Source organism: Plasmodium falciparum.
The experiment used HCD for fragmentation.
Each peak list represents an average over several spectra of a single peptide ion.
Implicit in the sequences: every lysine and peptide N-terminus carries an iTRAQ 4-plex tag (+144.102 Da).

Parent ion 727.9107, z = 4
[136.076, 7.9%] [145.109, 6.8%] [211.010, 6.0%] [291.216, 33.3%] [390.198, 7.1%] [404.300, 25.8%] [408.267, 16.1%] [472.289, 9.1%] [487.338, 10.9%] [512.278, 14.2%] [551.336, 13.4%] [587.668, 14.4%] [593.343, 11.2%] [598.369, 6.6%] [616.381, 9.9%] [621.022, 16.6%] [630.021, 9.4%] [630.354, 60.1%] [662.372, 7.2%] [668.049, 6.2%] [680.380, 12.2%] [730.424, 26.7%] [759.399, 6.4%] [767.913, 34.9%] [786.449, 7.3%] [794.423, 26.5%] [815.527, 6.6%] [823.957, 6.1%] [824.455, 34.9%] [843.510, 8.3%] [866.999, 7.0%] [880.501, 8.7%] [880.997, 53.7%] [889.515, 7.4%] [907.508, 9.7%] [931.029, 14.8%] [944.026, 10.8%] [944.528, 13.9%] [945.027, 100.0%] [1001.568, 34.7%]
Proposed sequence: IIKGDSMTREDLLQLLNEM[+15.9949]LK, probability 0.99
PTMs: oxidation on M19 | Intensity explained: 79% | Bond coverage: 11 of 20 | Residues whose order the peaks leave open: I1-D5, S6-D11
Matched peaks:
cleaved tag	145.109
y(1)	291.216
y(2)	404.300
b(5)^2	408.267
y(3)-CH4SO	487.338
b(11)^3	512.278
y(3)	551.336
b(13)^3	587.668
y(4)-CH4SO	616.381
b(14)^3	630.354
y(4)-H2O	662.372
b(15)^3	668.049
y(4)	680.380
y(5)-CH4SO	730.424
b(11)-NH3^2	759.399
b(11)^2	767.913
y(5)	794.423
b(5)	815.527
b(12)^2	824.455
y(6)-CH4SO	843.510
b(13)^2	880.997
y(6)	907.508
b(14)^2	945.027
b(15)^2	1001.568